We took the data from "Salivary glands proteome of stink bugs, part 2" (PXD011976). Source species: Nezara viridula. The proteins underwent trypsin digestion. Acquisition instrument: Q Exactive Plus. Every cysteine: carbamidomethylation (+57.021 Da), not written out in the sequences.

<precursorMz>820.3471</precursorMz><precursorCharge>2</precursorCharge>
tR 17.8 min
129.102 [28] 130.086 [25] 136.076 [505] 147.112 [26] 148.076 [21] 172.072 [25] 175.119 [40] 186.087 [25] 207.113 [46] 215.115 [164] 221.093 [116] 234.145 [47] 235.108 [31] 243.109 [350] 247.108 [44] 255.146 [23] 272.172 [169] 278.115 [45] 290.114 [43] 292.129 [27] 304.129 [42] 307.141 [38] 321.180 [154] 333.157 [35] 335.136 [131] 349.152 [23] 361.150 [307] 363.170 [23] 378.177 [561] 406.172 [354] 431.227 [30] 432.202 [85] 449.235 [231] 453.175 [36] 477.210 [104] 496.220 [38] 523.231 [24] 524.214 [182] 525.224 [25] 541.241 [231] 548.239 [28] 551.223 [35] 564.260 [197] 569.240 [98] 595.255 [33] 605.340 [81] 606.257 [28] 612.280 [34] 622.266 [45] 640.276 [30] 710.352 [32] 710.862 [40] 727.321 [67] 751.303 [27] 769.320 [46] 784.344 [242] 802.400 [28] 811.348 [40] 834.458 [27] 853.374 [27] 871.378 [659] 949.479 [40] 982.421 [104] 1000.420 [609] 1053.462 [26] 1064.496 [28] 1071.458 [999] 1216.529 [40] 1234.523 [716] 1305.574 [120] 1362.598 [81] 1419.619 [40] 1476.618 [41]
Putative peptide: YGGGAYSESGYDQSAK, probability 90%
Formula: C70H98N18O28; Intensity explained: 52%; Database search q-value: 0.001; Species: Nezara viridula; Neutral mass: 1638.680 Da; Specificity: one end was not made by the enzyme; Order taken from the database: S7-A15
Peak identities:
129.102: y1-H2O
130.086: y1-NH3
136.076: imm(Y)
147.112: y1
172.072: int. GGG
186.087: int. GGA
221.093: b2
243.109: int. GGGA
278.115: b3
292.129: int. GAY
307.141: a4
335.136: b4
349.152: int. GGAY
378.177: a5
406.172: b5
541.241: a6
551.223: b6-H2O
569.240: b6
811.348: parent-H2O++
1053.462: y10-H2O
1071.458: y10
1216.529: y11-H2O
1234.523: y11
1305.574: y12
1362.598: y13
1419.619: y14
1476.618: y15